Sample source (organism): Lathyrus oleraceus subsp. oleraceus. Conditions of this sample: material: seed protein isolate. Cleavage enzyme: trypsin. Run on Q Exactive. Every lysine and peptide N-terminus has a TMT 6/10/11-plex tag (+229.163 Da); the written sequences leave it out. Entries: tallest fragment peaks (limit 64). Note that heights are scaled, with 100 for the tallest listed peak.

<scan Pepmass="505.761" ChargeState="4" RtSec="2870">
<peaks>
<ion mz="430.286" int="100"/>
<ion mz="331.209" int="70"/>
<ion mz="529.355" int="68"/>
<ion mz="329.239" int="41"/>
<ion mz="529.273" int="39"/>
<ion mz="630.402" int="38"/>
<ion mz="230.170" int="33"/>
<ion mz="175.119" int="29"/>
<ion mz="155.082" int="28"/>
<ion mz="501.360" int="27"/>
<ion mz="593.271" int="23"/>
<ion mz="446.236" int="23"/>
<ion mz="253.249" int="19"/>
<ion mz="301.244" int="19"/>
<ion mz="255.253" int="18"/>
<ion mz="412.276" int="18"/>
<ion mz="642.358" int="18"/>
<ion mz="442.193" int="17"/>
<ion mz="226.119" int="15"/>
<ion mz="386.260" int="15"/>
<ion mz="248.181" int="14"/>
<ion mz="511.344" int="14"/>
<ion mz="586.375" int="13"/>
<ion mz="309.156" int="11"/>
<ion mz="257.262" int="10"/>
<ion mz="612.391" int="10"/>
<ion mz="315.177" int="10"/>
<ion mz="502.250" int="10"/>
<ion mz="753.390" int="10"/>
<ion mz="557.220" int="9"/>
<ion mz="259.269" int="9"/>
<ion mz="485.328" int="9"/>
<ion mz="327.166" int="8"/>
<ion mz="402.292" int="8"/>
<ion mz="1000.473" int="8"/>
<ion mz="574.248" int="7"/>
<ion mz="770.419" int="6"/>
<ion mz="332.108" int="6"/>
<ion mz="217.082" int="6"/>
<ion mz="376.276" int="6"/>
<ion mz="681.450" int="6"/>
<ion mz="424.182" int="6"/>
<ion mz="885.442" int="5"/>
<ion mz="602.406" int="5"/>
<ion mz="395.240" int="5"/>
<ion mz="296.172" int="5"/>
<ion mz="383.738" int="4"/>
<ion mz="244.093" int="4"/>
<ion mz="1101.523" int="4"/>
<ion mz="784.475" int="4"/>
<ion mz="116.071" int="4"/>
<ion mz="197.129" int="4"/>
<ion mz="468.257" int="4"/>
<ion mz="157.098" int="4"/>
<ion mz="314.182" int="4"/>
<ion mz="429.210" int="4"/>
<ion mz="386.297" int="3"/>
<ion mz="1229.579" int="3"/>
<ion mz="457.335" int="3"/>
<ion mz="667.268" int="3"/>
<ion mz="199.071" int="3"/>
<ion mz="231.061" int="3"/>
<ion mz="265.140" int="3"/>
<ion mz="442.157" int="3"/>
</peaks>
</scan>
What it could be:
#1 VTVTPGATDDQIM[Oxidation]DGVR, probability 99%
Modifications: oxidation on M13 | Formula: C81[13C]4H143N22[15N]O31S | Calculated monoisotopic mass: 2019.0146 Da | Cleavages seen: 9 of 16 | Observed mass: 2019.015 Da | Order not fixed by the main ion series: P5-G6, A7-I12, G15-V16
Assigned peaks:
- 175.119: y1 +R
- 331.209: y3 +GV
- 446.236: y4 +D
- 593.271: y5 +M[Oxidation]
- 329.239: b1 +V
- 430.286: b2 +T
- 529.355: b3 +V
- 630.402: b4 +T
- 784.475: b6 +PG
- 314.182: y3-17
- 429.210: y4-17
- 529.273: y5-64
- 642.358: y6-64
- 770.419: y7-64
- 885.442: y8-64
- 1000.473: y9-64
- 1101.523: y10-64
- 1229.579: y12-64
- 412.276: b2-18
- 511.344: b3-18
- 612.391: b4-18
- 301.244: a1
- 402.292: a2
- 501.360: a3
- 602.406: a4
- 155.082: internal PG
- 157.098: internal GV
- 199.071: internal TD-18
- 217.082: internal TD
- 226.119: internal PGA
- 231.061: internal DD
- 244.093: internal DQ
- 327.166: internal TPGA
- 332.108: internal TDD
- 442.193: internal PGATD
- 557.220: internal PGATDD
- 230.170: whole tag